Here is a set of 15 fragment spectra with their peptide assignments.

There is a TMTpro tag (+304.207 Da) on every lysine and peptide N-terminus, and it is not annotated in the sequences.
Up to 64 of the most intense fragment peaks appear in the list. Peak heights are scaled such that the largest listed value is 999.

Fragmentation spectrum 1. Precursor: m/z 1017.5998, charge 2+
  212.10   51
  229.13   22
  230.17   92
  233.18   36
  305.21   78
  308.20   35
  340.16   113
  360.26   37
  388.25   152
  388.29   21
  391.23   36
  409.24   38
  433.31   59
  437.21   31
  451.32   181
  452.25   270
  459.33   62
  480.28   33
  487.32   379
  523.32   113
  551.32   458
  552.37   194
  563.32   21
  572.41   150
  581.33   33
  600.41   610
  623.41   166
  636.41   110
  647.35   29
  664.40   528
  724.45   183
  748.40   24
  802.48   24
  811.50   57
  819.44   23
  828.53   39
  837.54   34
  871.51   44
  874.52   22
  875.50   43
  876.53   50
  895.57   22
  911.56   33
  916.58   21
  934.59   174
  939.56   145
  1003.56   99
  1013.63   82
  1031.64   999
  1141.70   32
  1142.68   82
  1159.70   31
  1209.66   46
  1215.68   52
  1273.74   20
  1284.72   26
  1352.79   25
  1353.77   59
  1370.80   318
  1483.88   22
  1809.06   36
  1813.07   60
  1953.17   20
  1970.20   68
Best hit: M(ox)VIPNQPPLTATK (99%)
Mods: oxidation on M1
Cleavages seen: 12 of 12
Species: Homo sapiens
Order not fixed by the main ion series: none
Annotation: PN internal 212.10, tag ion 305.21, PPL internal 308.20, PNQ internal 340.16, PPLT internal 409.24, y1-H2O+ 433.31, PNQP internal 437.21, y1+ 451.32, b1+ 452.25, PPLTA internal 480.28, b2-CH4SO+ 487.32, a2+ 523.32, b2+ 551.32, y2+ 552.37, PPLTAT internal 581.33, b3-CH4SO+ 600.41, y3+ 623.41, a3+ 636.41, PNQPPL internal 647.35, b3+ 664.40, y4+ 724.45, b5-CH4SO+ 811.50, y5+ 837.54, b5+ 875.50, y6-H2O+ 916.58, y6+ 934.59, b6-CH4SO+ 939.56, b6+ 1003.56, y7-H2O+ 1013.63, y7+ 1031.64, y8-H2O+ 1141.70, y8-NH3+ 1142.68, y8+ 1159.70, y9+ 1273.74, y10-H2O+ 1352.79, y10-NH3+ 1353.77, y10+ 1370.80, y11+ 1483.88

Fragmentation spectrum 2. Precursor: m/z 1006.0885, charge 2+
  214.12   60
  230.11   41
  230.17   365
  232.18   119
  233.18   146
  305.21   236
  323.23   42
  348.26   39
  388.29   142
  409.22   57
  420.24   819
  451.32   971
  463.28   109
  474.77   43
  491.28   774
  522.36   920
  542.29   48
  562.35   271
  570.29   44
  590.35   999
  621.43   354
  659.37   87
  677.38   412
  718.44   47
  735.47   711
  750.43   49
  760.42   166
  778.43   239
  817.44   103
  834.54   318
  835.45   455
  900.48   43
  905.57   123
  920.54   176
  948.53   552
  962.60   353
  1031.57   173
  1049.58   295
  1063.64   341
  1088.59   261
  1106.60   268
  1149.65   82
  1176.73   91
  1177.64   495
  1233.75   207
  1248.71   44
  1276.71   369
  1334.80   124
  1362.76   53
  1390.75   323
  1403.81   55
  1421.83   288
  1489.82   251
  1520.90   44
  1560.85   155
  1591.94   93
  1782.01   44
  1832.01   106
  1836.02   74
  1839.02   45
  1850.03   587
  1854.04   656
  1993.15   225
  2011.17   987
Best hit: DAVSTGLTGAVNVAK (99%)
Mods: only the fixed ones
Cleavages seen: 14 of 14
Species: Homo sapiens
Order not fixed by the main ion series: none
Annotation: VN internal 214.12, TGA internal 230.11, tag ion 305.21, b1+ 420.24, y1+ 451.32, a2+ 463.28, b2+ 491.28, y2+ 522.36, a3+ 562.35, b3+ 590.35, y3+ 621.43, b4-H2O+ 659.37, b4+ 677.38, y4-NH3+ 718.44, y4+ 735.47, a5+ 750.43, b5-H2O+ 760.42, b5+ 778.43, b6-H2O+ 817.44, y5+ 834.54, b6+ 835.45, y6+ 905.57, a7+ 920.54, b7+ 948.53, y7+ 962.60, b8-H2O+ 1031.57, b8+ 1049.58, y8+ 1063.64, b9-H2O+ 1088.59, b9+ 1106.60, a10+ 1149.65, y9+ 1176.73, b10+ 1177.64, y10+ 1233.75, a11+ 1248.71, b11+ 1276.71, y11+ 1334.80, a12+ 1362.76, b12+ 1390.75, y12-H2O+ 1403.81, y12+ 1421.83, b13+ 1489.82, y13+ 1520.90, b14+ 1560.85, y14+ 1591.94, p+ 2011.17

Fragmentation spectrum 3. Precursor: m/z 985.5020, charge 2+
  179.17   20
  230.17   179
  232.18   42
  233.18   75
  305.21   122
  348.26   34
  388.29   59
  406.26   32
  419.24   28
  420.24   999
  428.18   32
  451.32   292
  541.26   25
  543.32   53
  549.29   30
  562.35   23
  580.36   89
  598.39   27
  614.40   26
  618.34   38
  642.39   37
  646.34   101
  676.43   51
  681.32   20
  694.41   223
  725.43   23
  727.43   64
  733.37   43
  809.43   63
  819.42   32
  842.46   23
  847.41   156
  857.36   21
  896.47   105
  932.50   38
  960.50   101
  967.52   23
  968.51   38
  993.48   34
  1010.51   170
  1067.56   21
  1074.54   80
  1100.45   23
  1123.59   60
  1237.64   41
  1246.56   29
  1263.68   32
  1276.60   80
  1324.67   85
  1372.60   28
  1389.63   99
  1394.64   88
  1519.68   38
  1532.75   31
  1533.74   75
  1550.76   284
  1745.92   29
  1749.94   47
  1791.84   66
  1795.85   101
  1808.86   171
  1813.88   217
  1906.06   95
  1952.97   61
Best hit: DPESNINSDNEK (99%)
Mods: only the fixed ones
Cleavages seen: 10 of 11
Species: Homo sapiens
Order not fixed by the main ion series: P2-E3
Annotation: tag ion 305.21, b1+ 420.24, PESN internal 428.18, y1+ 451.32, PESNI internal 541.26, y2-H2O+ 562.35, y2+ 580.36, a3+ 618.34, b3+ 646.34, y3+ 694.41, b4+ 733.37, y4+ 809.43, a5+ 819.42, b5+ 847.41, y5+ 896.47, a6+ 932.50, b6+ 960.50, y6-NH3+ 993.48, y6+ 1010.51, b7+ 1074.54, y7+ 1123.59, y8+ 1237.64, b9+ 1276.60, y9+ 1324.67, b11+ 1519.68, y11-H2O+ 1532.75, y11-NH3+ 1533.74, y11+ 1550.76

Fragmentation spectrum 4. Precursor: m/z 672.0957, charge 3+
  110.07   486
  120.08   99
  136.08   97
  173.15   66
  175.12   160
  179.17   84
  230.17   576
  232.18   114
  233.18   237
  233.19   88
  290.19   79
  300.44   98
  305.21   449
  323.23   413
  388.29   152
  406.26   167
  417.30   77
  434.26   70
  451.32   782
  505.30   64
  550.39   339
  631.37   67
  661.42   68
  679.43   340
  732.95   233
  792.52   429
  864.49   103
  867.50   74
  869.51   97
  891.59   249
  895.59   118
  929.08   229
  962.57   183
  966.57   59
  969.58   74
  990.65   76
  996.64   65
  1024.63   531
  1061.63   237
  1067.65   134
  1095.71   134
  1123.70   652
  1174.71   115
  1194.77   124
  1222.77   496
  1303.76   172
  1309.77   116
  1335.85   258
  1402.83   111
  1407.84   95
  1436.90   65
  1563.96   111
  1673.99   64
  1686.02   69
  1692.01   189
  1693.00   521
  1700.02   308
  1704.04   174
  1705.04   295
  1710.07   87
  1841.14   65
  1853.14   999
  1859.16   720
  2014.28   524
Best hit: TGKEVVLEVK (99%)
Mods: only the fixed ones
Cleavages seen: 8 of 9
Species: Homo sapiens
Order not fixed by the main ion series: G2-K3
Annotation: tag ion 305.21, b1+ 406.26, y1+ 451.32, y2+ 550.39, y3-H2O+ 661.42, y3+ 679.43, b8++ 732.95, y4+ 792.52, y5+ 891.59, b3+ 895.59, y6+ 990.65, a4+ 996.64, b4+ 1024.63, a5+ 1095.71, b5+ 1123.70, a6+ 1194.77, b6+ 1222.77, b7+ 1335.85, b9+ 1563.96, p+ 2014.28

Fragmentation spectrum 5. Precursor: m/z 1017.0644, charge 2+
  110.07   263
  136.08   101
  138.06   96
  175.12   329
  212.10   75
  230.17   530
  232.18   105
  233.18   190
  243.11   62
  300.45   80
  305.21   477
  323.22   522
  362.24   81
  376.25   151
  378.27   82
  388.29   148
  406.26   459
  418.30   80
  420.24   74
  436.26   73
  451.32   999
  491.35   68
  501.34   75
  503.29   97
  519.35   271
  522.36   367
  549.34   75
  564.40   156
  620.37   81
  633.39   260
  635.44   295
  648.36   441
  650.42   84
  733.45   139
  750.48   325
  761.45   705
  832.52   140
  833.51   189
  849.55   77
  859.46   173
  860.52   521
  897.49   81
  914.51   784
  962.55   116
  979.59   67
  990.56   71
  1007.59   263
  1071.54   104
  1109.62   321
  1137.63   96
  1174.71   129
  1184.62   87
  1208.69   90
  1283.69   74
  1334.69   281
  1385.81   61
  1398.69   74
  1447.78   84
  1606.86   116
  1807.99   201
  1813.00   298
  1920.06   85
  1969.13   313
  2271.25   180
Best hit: TINQVFEM(ox)DIAK (99%)
Mods: oxidation on M8
Cleavages seen: 9 of 11
Species: Homo sapiens
Order not fixed by the main ion series: E7-D9
Annotation: tag ion 305.21, a1+ 378.27, b1+ 406.26, y1+ 451.32, a2+ 491.35, b2-H2O+ 501.34, b2+ 519.35, y2+ 522.36, b3+ 633.39, y3+ 635.44, a4+ 733.45, b4+ 761.45, a5+ 832.52, y5-CH4SO+ 833.51, b5+ 860.52, y6-CH4SO+ 962.55, a6+ 979.59, b6-NH3+ 990.56, b6+ 1007.59, y7-CH4SO+ 1109.62, y8-CH4SO+ 1208.69, b9-CH4SO+ 1334.69, b9+ 1398.69, b10-CH4SO+ 1447.78

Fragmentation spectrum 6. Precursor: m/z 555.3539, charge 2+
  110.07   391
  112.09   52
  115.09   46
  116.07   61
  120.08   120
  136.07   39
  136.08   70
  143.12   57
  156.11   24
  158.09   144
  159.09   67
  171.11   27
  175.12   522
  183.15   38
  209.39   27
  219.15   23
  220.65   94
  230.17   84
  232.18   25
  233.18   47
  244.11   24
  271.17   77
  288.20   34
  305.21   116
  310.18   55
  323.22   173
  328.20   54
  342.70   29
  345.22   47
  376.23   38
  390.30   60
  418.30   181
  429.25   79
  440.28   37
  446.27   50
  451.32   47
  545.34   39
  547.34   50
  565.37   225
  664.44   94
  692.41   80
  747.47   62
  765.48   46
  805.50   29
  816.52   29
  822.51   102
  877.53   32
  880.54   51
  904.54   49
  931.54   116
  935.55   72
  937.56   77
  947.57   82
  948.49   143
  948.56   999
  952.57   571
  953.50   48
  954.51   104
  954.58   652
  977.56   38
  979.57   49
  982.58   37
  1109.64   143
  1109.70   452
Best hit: LFVTGIR (99%)
Mods: only the fixed ones
Cleavages seen: 6 of 6
Species: Homo sapiens
Order not fixed by the main ion series: none
Annotation: R-NH3 immonium 112.09, F immonium 120.08, y1-NH3+ 158.09, y1+ 175.12, y2-NH3+ 271.17, y2+ 288.20, tag ion 305.21, y3-NH3+ 328.20, y3+ 345.22, a1+ 390.30, b1+ 418.30, y4-NH3+ 429.25, y4+ 446.27, y5+ 545.34, b2+ 565.37, b3+ 664.44, y6+ 692.41, b4-H2O+ 747.47, b4+ 765.48, b5+ 822.51, p+ 1109.70

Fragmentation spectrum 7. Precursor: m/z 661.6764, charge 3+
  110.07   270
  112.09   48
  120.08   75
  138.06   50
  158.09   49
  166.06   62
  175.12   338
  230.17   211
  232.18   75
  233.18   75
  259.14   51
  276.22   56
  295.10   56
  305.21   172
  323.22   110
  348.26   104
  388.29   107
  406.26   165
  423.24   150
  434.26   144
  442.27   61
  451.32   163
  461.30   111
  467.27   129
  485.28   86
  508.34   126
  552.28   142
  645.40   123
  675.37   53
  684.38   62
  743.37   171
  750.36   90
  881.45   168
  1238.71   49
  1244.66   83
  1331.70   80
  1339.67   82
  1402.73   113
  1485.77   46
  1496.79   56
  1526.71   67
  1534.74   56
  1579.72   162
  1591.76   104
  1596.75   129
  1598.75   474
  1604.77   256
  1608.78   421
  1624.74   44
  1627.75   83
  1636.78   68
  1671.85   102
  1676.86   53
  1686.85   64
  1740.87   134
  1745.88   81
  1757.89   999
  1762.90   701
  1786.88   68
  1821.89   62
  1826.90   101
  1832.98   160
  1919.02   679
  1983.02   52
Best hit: EM(ox)ASMKEEFTR (90%)
Mods: oxidation on M2
Cleavages seen: 7 of 10
Species: Homo sapiens
Order not fixed by the main ion series: M5-E7, F9-T10
Annotation: R-NH3 immonium 112.09, F immonium 120.08, y1-NH3+ 158.09, y1+ 175.12, y2-NH3+ 259.14, tag ion 305.21, a1+ 406.26, y3+ 423.24, b1+ 434.26, y4+ 552.28, b4-CH4SO+ 675.37, b6-CH4SO+ 1238.71, y7+ 1244.66, y8+ 1331.70, y9+ 1402.73, y10-CH4SO+ 1485.77, b8-CH4SO+ 1496.79, p+ 1983.02

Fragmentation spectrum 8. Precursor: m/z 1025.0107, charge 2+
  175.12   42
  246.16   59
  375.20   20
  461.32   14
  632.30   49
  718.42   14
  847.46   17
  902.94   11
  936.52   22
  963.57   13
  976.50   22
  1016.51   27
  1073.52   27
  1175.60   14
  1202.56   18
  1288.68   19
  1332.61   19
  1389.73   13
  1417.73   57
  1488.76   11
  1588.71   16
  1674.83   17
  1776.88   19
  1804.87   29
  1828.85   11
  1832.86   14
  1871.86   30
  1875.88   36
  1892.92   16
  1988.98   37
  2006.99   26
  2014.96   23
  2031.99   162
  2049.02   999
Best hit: RQEEEAGALEAGEEAR (99%)
Mods: only the fixed ones
Cleavages seen: 11 of 15
Species: Homo sapiens
Order not fixed by the main ion series: Q2-E3, A6-A8, G12-E13
Annotation: y1+ 175.12, y2+ 246.16, y3+ 375.20, b1+ 461.32, y6+ 632.30, b3+ 718.42, b4+ 847.46, b5+ 976.50, p-NH3++ 1016.51, y11+ 1073.52, b8+ 1175.60, y12+ 1202.56, b9+ 1288.68, a10+ 1389.73, b10+ 1417.73, b11+ 1488.76, y15+ 1588.71, b13+ 1674.83, p+ 2049.02

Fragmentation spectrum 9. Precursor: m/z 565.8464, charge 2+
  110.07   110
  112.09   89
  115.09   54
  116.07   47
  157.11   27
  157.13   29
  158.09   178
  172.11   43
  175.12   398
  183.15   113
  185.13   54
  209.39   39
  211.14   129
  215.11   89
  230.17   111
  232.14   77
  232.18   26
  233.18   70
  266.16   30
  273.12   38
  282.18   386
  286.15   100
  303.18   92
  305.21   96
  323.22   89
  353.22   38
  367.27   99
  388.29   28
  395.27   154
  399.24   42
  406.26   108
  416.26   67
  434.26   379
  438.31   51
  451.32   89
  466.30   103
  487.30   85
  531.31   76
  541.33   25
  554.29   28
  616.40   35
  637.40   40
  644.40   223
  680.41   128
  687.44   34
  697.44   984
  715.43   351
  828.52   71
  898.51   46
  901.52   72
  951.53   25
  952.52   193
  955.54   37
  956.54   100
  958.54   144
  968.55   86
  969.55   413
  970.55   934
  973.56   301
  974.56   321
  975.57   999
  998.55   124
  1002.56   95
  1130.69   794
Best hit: EPLALAGR (99%)
Mods: only the fixed ones
Cleavages seen: 7 of 7
Species: Homo sapiens
Order not fixed by the main ion series: none
Annotation: R-NH3 immonium 112.09, y1-H2O+ 157.11, y1-NH3+ 158.09, y1+ 175.12, y2-NH3+ 215.11, y2+ 232.14, PLA internal 282.18, y3-NH3+ 286.15, y3+ 303.18, tag ion 305.21, PLAL internal 395.27, y4-NH3+ 399.24, a1+ 406.26, y4+ 416.26, b1+ 434.26, PLALA internal 466.30, y5+ 487.30, b2+ 531.31, a3+ 616.40, b3+ 644.40, y7-NH3+ 680.41, a4+ 687.44, y7+ 697.44, b4+ 715.43, b5+ 828.52, p+ 1130.69

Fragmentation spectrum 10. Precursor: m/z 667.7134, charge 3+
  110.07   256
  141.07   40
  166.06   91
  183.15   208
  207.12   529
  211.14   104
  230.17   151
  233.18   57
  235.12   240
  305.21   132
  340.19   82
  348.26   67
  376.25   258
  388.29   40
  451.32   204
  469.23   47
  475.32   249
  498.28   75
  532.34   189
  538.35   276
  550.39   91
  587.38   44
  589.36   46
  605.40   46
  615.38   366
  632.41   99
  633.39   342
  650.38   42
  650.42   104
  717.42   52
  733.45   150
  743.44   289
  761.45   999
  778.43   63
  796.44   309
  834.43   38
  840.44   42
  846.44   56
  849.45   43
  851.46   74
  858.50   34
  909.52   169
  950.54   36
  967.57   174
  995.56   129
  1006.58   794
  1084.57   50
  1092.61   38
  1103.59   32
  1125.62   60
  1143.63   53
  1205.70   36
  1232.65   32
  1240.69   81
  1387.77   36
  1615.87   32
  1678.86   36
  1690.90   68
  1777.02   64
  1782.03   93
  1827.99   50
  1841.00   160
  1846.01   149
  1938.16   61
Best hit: AVGTQPHPLEESK (99%)
Mods: only the fixed ones
Cleavages seen: 11 of 12
Species: Homo sapiens
Order not fixed by the main ion series: none
Annotation: H immonium 110.07, PL-CO internal 183.15, PH-CO internal 207.12, PL internal 211.14, PH internal 235.12, tag ion 305.21, PLE internal 340.19, a1+ 348.26, b1+ 376.25, y1+ 451.32, PLEE internal 469.23, b2+ 475.32, b7++ 498.28, b3+ 532.34, y2+ 538.35, a4+ 605.40, b4-H2O+ 615.38, b4+ 633.39, a5+ 733.45, b5-H2O+ 743.44, b5+ 761.45, y4-H2O+ 778.43, y4+ 796.44, b6+ 858.50, y5+ 909.52, a7+ 967.57, b7+ 995.56, y6+ 1006.58, b8+ 1092.61, y7-H2O+ 1125.62, y7+ 1143.63, b9+ 1205.70, y8+ 1240.69

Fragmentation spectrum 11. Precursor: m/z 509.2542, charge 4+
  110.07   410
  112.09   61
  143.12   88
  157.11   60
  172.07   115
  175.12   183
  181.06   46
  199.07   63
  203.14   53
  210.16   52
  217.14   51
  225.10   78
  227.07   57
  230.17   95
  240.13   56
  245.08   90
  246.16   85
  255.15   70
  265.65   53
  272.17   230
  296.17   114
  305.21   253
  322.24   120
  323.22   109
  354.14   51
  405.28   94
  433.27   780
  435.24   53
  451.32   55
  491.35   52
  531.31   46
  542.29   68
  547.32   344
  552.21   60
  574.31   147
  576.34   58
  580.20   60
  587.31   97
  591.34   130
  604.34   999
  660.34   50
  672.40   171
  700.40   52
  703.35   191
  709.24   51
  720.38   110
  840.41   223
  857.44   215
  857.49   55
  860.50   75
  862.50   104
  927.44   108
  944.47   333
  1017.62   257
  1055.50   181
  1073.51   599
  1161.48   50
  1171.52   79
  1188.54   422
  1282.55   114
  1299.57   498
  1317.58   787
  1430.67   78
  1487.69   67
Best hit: QNGIEDESHEYRPR (99%)
Mods: only the fixed ones
Cleavages seen: 12 of 13
Species: Homo sapiens
Order not fixed by the main ion series: Y11-R12
Annotation: H immonium 110.07, R-NH3 immonium 112.09, y1-H2O+ 157.11, NG internal 172.07, y1+ 175.12, SH internal 225.10, ED-H2O internal 227.07, ED internal 245.08, y2-NH3+ 255.15, y2+ 272.17, y4++ 296.17, tag ion 305.21, ESH internal 354.14, a1+ 405.28, b1+ 433.27, b2+ 547.32, y4-NH3+ 574.31, a3+ 576.34, b3-NH3+ 587.31, y4+ 591.34, b3+ 604.34, b4-NH3+ 700.40, y5-NH3+ 703.35, y5+ 720.38, y6-NH3+ 840.41, y6+ 857.44, y7-NH3+ 927.44, y7+ 944.47, y8-H2O+ 1055.50, y8+ 1073.51, y9-NH3+ 1171.52, y9+ 1188.54, y10-H2O+ 1299.57, y10+ 1317.58, y11+ 1430.67, y12+ 1487.69

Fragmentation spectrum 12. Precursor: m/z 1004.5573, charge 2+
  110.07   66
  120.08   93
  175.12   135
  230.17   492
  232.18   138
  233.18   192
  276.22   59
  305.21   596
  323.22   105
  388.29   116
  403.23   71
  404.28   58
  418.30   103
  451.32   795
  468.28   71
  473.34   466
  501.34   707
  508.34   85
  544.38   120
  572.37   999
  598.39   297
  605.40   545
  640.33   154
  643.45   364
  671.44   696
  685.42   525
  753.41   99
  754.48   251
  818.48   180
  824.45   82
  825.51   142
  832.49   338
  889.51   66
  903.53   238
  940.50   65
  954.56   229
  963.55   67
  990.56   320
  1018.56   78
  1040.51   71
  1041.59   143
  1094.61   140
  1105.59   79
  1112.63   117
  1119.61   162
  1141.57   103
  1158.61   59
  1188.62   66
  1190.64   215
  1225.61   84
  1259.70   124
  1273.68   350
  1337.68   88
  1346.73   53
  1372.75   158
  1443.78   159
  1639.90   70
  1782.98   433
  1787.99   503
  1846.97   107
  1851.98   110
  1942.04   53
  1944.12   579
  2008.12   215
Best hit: PVAVM(ox)AESAFSFK (99%)
Mods: oxidation on M5
Cleavages seen: 11 of 12
Species: Homo sapiens
Order not fixed by the main ion series: P1-V2
Annotation: F immonium 120.08, tag ion 305.21, y1+ 451.32, a2+ 473.34, b2+ 501.34, a3+ 544.38, b3+ 572.37, y2+ 598.39, a4+ 643.45, b4+ 671.44, y3+ 685.42, b5-CH4SO+ 754.48, b5+ 818.48, b6-CH4SO+ 825.51, y4+ 832.49, b6+ 889.51, y5+ 903.53, b7-CH4SO+ 954.56, y6+ 990.56, b7+ 1018.56, b8-CH4SO+ 1041.59, b8+ 1105.59, b9-CH4SO+ 1112.63, y7+ 1119.61, b9-H2O+ 1158.61, y8+ 1190.64, b10-CH4SO+ 1259.70, y9-CH4SO+ 1273.68, y9+ 1337.68, b11-CH4SO+ 1346.73, y10-CH4SO+ 1372.75, y11-CH4SO+ 1443.78, p+ 2008.12

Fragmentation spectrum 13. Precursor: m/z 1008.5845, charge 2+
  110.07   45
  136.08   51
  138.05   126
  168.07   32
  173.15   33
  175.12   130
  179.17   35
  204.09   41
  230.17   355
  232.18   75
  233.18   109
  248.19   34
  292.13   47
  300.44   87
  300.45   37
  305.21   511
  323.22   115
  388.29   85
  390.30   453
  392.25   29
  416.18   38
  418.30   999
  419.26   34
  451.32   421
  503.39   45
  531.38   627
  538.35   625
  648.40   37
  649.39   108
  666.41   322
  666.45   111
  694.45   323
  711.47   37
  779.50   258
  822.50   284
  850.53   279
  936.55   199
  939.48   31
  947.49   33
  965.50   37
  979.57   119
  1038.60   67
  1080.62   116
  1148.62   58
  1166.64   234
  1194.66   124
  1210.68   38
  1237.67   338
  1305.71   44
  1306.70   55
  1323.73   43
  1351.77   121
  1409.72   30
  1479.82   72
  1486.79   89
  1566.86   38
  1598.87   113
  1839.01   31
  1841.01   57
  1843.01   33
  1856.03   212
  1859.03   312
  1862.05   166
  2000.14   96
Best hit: ILYQNTEALQSK (99%)
Mods: only the fixed ones
Cleavages seen: 11 of 11
Species: Homo sapiens
Order not fixed by the main ion series: none
Annotation: Y immonium 136.08, YQ internal 292.13, tag ion 305.21, a1+ 390.30, NTEA internal 416.18, b1+ 418.30, y1+ 451.32, a2+ 503.39, b2+ 531.38, y2+ 538.35, y3-H2O+ 648.40, y3-NH3+ 649.39, y3+ 666.41, a3+ 666.45, b3+ 694.45, y4+ 779.50, b4+ 822.50, y5+ 850.53, b5+ 936.55, y6+ 979.57, y7+ 1080.62, b7-H2O+ 1148.62, b7+ 1166.64, y8+ 1194.66, b8+ 1237.67, y9-NH3+ 1305.71, y11+ 1598.87

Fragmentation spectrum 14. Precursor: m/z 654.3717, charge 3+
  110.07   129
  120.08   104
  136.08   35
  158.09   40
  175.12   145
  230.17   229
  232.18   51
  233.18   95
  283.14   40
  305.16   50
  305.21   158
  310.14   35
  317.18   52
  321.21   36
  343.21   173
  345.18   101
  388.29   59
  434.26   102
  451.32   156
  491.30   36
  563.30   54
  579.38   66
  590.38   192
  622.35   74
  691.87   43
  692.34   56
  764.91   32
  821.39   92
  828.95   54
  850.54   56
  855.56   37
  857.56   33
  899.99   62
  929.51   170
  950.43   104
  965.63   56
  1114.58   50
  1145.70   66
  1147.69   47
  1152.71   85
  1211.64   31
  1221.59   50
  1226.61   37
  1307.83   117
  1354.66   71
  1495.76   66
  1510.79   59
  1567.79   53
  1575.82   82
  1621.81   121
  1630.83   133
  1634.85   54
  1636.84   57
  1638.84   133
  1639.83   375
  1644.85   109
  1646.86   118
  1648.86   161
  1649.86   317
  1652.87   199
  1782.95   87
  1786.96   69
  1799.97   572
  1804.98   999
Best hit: EEEEEKQK (90%)
Mods: only the fixed ones
Cleavages seen: 7 of 7
Order not fixed by the main ion series: none
Annotation: tag ion 305.21, b1+ 434.26, y1+ 451.32, b2+ 563.30, y2+ 579.38, b6++ 691.87, b3+ 692.34, b4+ 821.39, b5+ 950.43, b7+ 1510.79

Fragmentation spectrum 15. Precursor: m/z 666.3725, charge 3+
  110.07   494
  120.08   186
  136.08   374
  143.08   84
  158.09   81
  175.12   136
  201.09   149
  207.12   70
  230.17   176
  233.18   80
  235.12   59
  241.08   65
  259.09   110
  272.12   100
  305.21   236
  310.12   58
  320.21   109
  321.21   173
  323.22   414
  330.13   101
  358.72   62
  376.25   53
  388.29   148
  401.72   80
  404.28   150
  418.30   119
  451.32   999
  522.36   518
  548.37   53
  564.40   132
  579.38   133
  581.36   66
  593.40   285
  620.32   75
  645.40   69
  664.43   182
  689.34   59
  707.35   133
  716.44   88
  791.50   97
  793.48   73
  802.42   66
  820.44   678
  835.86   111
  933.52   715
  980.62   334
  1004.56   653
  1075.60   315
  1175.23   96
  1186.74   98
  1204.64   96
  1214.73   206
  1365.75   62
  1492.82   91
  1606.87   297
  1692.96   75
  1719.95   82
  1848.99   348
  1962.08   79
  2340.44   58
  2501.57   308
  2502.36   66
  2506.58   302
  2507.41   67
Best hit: AEDSLLAAEEAAAK (99%)
Mods: only the fixed ones
Cleavages seen: 13 of 13
Species: Homo sapiens
Order not fixed by the main ion series: none
Annotation: AA internal 143.08, AE internal 201.09, EE-H2O internal 241.08, EE internal 259.09, AAE internal 272.12, tag ion 305.21, AEE internal 330.13, b1+ 376.25, y1+ 451.32, y2+ 522.36, y3+ 593.40, b3+ 620.32, y4+ 664.43, b4-H2O+ 689.34, b4+ 707.35, y5+ 793.48, b5-H2O+ 802.42, b5+ 820.44, b6+ 933.52, b7+ 1004.56, b8+ 1075.60, b9+ 1204.64, y12+ 1492.82

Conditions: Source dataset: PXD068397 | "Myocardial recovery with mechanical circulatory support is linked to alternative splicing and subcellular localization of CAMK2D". The sample analysed here came from Homo sapiens. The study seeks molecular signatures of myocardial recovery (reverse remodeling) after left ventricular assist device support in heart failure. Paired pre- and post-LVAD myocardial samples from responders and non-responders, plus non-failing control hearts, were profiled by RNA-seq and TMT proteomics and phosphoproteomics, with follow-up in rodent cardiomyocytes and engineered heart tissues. Proteins were proteolysed with trypsin. The data come from Q Exactive HF-X. Fragments with a clear isotope pattern were recalculated as singly charged ions.